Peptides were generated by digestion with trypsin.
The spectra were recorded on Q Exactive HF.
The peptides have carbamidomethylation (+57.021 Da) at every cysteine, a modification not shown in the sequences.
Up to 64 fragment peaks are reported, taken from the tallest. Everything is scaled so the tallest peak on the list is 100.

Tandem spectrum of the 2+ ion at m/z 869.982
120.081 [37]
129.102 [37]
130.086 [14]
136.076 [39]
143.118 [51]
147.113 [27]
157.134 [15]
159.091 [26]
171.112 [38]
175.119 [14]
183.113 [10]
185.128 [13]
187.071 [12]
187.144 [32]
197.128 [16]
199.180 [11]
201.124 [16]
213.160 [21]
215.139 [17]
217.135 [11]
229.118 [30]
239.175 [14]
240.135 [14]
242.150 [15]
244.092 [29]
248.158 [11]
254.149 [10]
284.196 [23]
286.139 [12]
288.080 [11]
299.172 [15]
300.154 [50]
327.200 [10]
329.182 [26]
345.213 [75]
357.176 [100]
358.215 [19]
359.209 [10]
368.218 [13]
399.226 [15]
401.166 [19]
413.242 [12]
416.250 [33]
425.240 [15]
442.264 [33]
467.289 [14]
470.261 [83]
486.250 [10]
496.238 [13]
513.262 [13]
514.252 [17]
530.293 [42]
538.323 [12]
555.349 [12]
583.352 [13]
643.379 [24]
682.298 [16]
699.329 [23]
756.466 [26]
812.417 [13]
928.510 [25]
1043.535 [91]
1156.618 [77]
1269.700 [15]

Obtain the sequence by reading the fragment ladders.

Precursor m/z 869.982 at 2+ works out to 1737.949 Da neutral mass.

y ladder (C-terminus first), start = water + proton (19.018):
y1 147.113: +128.095 = K
y2 248.158: +101.045 = T
y3 345.213: +97.055 = P
y4 416.250: +71.037 = A
y5 530.293: +114.043 = N
y6 643.379: +113.086 = L/I
y7 756.466: +113.087 = L/I
y9 928.510: +172.044 = a gap consistent with D + G
y10 1043.535: +115.025 = possibly D
y11 1156.618: +113.083 = L/I
y12 1269.700: +113.082 = L/I
From: last y ion; to: whole peptide (MH+); difference: 469.26 = residues not identified by this step

b series read N-terminus first; origin at a proton (1.007):
b2 171.112: +170.105 = a gap consistent with A + V, or G + L/I
b3 284.196: +113.084 = L/I
b4 399.226: +115.030 = D
b5 470.261: +71.035 = A

Reading, N- to C-terminus: [gap 170.105]LDALL[gap 115.025][gap 172.044]LLNAPTK (unresolved stretches are given as masses). Each L may be isoleucine.

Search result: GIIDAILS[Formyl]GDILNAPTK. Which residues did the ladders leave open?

GI weighs 170.106, for the gap of 170.105.
S[Formyl] weighs 115.027, for the gap of 115.025.
GD weighs 172.048, for the gap of 172.044.
The whole peptide comes to 1737.951 Da, against 1737.949 measured.

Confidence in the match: probable
Ion assignments:
129.10	y1-H2O
130.09	y1-NH3
143.12	a2
147.11	y1
157.13	internal AI-CO
171.11	b2
185.13	internal AI
187.07	internal DA
201.12	internal ID-CO
229.12	internal ID
248.16	y2
284.20	b3
286.14	internal LS[Formyl]G
288.08	internal S[Formyl]GD
299.17	internal LNA
300.15	internal IDA
327.20	y3-H2O
345.21	y3
399.23	b4
401.17	internal LS[Formyl]GD
413.24	internal IIDA
416.25	y4
442.26	a5
470.26	b5
513.26	y5-NH3
530.29	y5
643.38	y6
756.47	y7
928.51	y9
1043.54	y10
1156.62	y11
1269.70	y12